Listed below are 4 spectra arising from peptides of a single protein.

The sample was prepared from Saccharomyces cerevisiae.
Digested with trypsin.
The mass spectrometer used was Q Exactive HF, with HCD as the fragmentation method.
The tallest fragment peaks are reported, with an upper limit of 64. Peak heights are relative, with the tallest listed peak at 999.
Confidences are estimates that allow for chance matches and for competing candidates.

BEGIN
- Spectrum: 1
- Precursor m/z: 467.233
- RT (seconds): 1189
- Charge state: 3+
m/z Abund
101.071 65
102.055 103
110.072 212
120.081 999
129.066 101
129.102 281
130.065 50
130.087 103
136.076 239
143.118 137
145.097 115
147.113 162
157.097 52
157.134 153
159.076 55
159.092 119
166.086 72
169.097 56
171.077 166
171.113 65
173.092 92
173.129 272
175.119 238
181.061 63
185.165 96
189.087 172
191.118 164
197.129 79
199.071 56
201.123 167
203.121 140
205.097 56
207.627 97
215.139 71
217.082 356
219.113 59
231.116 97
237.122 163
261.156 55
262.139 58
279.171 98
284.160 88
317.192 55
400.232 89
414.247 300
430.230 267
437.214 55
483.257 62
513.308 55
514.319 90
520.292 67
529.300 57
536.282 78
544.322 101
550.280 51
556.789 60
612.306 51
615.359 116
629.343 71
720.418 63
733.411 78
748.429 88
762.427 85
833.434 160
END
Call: TDAFGEIHVPADK
Certainty: 99%
Peak annotations:
102.055 imm. E
110.072 imm. H
120.081 imm. F
129.102 y1-H2O
130.087 y1-NH3
147.113 y1
189.087 a2
199.071 b2-H2O
217.082 b2
262.139 y2
430.230 y4
437.214 internal GEIH
483.257 y9^2+
529.300 y5
556.789 y10^2+

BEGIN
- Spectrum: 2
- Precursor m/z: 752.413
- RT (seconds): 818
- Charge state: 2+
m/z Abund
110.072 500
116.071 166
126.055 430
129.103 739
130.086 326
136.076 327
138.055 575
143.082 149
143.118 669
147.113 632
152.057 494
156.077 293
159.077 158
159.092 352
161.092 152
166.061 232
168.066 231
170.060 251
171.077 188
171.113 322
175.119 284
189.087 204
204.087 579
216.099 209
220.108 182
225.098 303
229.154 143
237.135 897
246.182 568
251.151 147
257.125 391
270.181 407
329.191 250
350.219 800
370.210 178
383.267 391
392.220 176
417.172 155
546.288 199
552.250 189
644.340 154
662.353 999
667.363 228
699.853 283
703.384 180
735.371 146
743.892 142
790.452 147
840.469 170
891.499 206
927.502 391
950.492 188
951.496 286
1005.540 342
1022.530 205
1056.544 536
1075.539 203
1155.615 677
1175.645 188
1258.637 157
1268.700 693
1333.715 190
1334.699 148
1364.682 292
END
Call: AVGTGLNTKPGFDVK
Certainty: 99%
Peak annotations:
129.103 y1-H2O
130.086 y1-NH3
143.118 a2
147.113 y1
171.113 b2
216.099 internal GTG
229.154 y2-NH3
246.182 y2
644.340 y6-H2O
662.353 y6
667.363 y13^2+
790.452 y7
891.499 y8
1005.540 y9
1175.645 y11
1258.637 b13
1333.715 y13

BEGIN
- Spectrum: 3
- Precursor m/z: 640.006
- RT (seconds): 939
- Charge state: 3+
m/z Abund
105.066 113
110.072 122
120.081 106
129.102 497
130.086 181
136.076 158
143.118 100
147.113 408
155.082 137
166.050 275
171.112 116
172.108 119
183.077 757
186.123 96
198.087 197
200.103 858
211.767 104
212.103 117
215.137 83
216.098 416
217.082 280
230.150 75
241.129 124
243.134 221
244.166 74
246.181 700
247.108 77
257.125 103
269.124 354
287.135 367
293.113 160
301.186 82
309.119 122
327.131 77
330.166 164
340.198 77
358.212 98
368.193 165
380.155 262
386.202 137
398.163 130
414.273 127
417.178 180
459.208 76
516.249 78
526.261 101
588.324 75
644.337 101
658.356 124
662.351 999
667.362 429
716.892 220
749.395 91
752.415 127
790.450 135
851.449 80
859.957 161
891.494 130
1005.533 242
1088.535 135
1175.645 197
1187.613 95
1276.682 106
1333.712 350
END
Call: AQGGTAVGTGLNTKPGFDVK
Certainty: 99%
Peak annotations:
120.081 imm. F
129.102 y1-H2O
130.086 y1-NH3
143.118 internal AV-CO
147.113 y1
155.082 internal PG
171.112 internal AV
172.108 a2
183.077 b2-NH3
198.087 internal NT-H2O
200.103 b2
216.098 internal NT
230.150 internal TK
246.181 y2
257.125 b3
287.135 internal GGTA
386.202 internal TGLN
398.163 b5-NH3
417.178 internal PGFD
516.249 internal PGFDV
588.324 y11^2+
644.337 y6-H2O
658.356 y13-H2O^2+
662.351 y6
667.362 y13^2+
716.892 y14^2+
752.415 y15^2+
790.450 y7
851.449 y18-NH3^2+
859.957 y18^2+
891.494 y8
1005.533 y9
1175.645 y11
1276.682 y12
1333.712 y13

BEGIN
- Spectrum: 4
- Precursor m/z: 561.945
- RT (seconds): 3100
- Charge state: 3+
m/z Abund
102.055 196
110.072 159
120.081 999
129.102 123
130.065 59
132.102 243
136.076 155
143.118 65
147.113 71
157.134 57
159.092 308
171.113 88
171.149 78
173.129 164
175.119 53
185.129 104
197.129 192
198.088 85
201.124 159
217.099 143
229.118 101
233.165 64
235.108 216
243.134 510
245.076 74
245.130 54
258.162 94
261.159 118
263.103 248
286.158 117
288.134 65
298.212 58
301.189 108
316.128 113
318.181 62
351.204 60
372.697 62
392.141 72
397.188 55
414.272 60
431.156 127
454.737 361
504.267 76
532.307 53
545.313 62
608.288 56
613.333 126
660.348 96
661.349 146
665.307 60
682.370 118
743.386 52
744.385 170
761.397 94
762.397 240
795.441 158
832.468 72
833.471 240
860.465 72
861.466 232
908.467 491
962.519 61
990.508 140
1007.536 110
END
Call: FDEWVVPEHMLGPK
Certainty: 99%
Peak annotations:
102.055 imm. E
110.072 imm. H
120.081 imm. F
129.102 y1-H2O
147.113 y1
159.092 imm. W
235.108 a2
263.103 b2
301.189 y3
392.141 b3
414.272 y4
431.156 internal DEW
454.737 y8^2+
504.267 y9^2+
545.313 y5
608.288 internal PEHML
665.307 internal PEHMLG
682.370 y6
908.467 y8
990.508 y9-NH3
1007.536 y9

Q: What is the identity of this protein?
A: Fumarate hydratase, mitochondrial (FUM1, P08417).

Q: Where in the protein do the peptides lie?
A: TDAFGEIHVPADK (32-44), AQGGTAVGTGLNTKPGFDVK (251-270), AVGTGLNTKPGFDVK (256-270), FDEWVVPEHMLGPK (475-488).

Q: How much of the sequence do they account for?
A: The peptides cover 47 of the 488 residues, i.e. 10%.